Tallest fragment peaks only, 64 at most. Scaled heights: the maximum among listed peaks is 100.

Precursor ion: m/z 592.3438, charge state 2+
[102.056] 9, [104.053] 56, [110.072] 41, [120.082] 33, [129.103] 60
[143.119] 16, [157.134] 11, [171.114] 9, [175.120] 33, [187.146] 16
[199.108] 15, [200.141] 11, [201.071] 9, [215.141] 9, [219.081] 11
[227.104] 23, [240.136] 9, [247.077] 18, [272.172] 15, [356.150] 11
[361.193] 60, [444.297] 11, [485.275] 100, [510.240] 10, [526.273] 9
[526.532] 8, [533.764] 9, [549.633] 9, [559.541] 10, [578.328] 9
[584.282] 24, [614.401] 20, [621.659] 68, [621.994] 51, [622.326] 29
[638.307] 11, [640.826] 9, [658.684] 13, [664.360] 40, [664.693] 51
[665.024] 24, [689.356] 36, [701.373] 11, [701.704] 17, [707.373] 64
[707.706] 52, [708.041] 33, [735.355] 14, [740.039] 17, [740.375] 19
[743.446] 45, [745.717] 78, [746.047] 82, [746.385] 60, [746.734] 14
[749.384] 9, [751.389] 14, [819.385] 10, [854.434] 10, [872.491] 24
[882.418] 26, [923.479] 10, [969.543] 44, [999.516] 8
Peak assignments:
175.120  y1 +R
444.297  y4 +GLV
614.401  y6 +GI
743.446  y7 +E
872.491  y8 +E
969.543  y9 +P
485.275  y9^2+
215.141  b2 +LT
187.146  a2
102.056  imm(E)
Shortlist: {"LTPEEGIGLVR": "99%"}
Modifications: none
Molecular formula: C52H90N14O17
Mass error: +10.3 ppm
Share of listed intensity explained: 19%
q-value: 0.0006
Taxon: Acididesulfobacillus acetoxydans
Observed mass: 1182.673 Da
Residues whose order the peaks leave open: L1-T2, G6-I7, G8-V10

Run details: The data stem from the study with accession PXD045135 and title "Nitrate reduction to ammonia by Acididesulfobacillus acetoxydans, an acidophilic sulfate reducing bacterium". Biological source: Acididesulfobacillus acetoxydans. Sample details: strain: DSM 29876; material: cells; medium: anoxic basal medium with glycerol and yeast extract; time: mid-exponential phase; treatment: sulfate as electron acceptor (20 mM sulfate). The protein sample was treated with trypsin for digestion. The peptide ions were fragmented by HCD; the mass spectrometer was Orbitrap Exploris 480.